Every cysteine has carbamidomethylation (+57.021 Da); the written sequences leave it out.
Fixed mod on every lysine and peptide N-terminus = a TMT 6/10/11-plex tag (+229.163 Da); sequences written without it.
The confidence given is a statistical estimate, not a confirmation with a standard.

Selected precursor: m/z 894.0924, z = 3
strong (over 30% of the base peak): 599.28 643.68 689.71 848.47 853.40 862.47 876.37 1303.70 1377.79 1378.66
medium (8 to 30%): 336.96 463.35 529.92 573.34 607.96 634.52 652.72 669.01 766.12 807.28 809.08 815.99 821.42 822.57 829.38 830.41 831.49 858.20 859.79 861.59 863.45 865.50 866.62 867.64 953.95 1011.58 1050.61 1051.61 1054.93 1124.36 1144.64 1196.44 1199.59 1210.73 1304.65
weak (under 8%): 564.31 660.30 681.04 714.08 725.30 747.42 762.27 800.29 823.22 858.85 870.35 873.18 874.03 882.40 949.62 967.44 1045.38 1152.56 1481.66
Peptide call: HTGM[+15.9949]ASIDSSAPETTSDSSPTLSR (probable)
Elemental formula: C105[13C]4H179N30[15N]O45S
Mass error: +2.1 ppm
Explained intensity: 41%
Cleavages seen: 10 of 23
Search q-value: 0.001
Protein: Zinc finger SWIM domain-containing protein 8 (ZSWIM8, A7E2V4)
Species: Homo sapiens
Fragment matches:
- 336.96: b4^2
- 529.92: b8^2
- 573.34: y5
- 660.30: y6
- 689.71: y13^2
- 747.42: y7
- 815.99: b14^2
- 830.41: b6
- 831.49: b6 M+1
- 862.47: y8
- 863.45: y8 M+1
- 866.62: b15^2
- 949.62: y9
- 967.44: b17^2
- 1050.61: y10
- 1054.93: b19^2
- 1144.64: b21-H2O^2
- 1303.70: b11
- 1304.65: b11 M+1
- 1377.79: y13
- 1378.66: y13 M+1

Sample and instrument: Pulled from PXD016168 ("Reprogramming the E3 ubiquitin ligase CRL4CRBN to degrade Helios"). Material from Homo sapiens was analysed. Conditions of this sample: run type: fraction series; strain: Jurkat; material: cells; health: T-cell acute lymphoblastic leukemia cell line; time: 4 hours; tmt channels: vehicle (DMSO) x3, ALV1 1 µM, ALV2 1 µM; fraction: 12. Proteolysis was carried out with trypsin. Acquisition details: instrument Orbitrap Fusion Lumos, fragmentation CID. Fragment tolerance: 0.5 m/z.